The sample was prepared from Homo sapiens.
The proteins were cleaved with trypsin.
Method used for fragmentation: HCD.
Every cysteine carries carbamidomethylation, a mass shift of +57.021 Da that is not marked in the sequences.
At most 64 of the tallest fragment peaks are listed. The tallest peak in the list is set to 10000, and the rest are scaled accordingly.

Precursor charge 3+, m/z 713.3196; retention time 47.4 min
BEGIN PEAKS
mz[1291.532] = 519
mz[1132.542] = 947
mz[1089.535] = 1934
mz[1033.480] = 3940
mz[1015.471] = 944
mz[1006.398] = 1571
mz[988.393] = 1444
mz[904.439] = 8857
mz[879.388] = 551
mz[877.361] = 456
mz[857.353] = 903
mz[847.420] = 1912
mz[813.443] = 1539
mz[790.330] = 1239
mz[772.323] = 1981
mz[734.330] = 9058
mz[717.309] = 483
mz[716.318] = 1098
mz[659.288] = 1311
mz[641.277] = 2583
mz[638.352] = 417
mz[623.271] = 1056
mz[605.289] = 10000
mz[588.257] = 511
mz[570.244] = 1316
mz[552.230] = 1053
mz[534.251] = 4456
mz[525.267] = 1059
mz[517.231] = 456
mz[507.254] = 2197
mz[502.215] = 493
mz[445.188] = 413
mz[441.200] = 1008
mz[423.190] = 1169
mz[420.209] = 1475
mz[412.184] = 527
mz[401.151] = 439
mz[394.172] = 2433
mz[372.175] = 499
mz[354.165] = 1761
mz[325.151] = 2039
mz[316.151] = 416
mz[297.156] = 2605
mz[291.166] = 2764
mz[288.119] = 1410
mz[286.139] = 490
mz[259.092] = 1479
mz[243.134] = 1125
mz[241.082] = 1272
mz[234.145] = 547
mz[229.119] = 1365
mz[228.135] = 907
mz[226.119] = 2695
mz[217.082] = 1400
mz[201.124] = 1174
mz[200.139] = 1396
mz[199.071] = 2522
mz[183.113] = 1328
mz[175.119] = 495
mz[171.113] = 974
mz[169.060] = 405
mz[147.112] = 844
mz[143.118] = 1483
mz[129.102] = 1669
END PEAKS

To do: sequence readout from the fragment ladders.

The precursor appears at m/z 713.3196 with charge 3+; its neutral mass is 2136.937 Da.

y ions read from the C-terminal end; the starting point is water plus a proton (19.018):
y1 147.112: +128.094 = K
y2 234.145: +87.033 = S
y3 291.166: +57.021 = G
y4 420.209: +129.043 = E
y5 534.251: +114.042 = N
y6 605.289: +71.038 = A
y7 734.330: +129.041 = E
y8 847.420: +113.090 = L/I
y9 904.439: +57.019 = G
y10 1033.480: +129.041 = E
y11 1132.542: +99.062 = V
The gap from the last y ion to the whole peptide (MH+) is 1005.40, which corresponds to an open gap

b series, read from the N-terminus, beginning at a proton (1.007):
b2 259.092: +258.085 = maybe E + E
b3 372.175: +113.083 = L/I
b5 588.257: +216.082 = a gap, perhaps D + T, or E + S
b6 659.288: +71.031 = A
b7 790.330: +131.042 = M
b8 877.361: +87.031 = S
b9 1006.398: +129.037 = E
b? 1291.532: +285.134 = a gap, perhaps E + R, or V + W

What the steps support is [gap 258.085]L[gap 216.082]AMSEVEGLEANEGSK; they leave the rest open. Mass does not tell L from I, so L stands for either.

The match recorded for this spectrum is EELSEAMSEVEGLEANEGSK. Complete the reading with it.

258.085 Da is EE, whose residues add up to 258.085.
216.082 Da is SE, whose residues add up to 216.075.
Its calculated mass is 2136.937 Da, and the precursor gives 2136.937.

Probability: 0.99
Peaks accounted for: y1 = 147.112, y2 = 234.145, y3 = 291.166, y4 = 420.209, y5 = 534.251, y6 = 605.289, y7 = 734.330, y8 = 847.420, y9 = 904.439, y10 = 1033.480, y11 = 1132.542, b2 = 259.092, b3 = 372.175, b5 = 588.257, b6 = 659.288, b7 = 790.330, b8 = 877.361, b9 = 1006.398, b12 = 1291.532, y1-H2O = 129.102, y5-NH3 = 517.231, y7-H2O = 716.318, y7-NH3 = 717.309, y10-H2O = 1015.471, b2-H2O = 241.082, b3-H2O = 354.165, b4-H2O = 441.200, b5-H2O = 570.244, b6-H2O = 641.277, b7-H2O = 772.323, b9-H2O = 988.393, internal GL-CO = 143.118, internal GL = 171.113, internal LS-H2O = 183.113, internal SE-H2O = 199.071, internal LS = 201.124, internal SE = 217.082, internal EV = 229.119, internal EL = 243.134, internal VEG = 286.139, internal SEA = 288.119, internal SEV = 316.151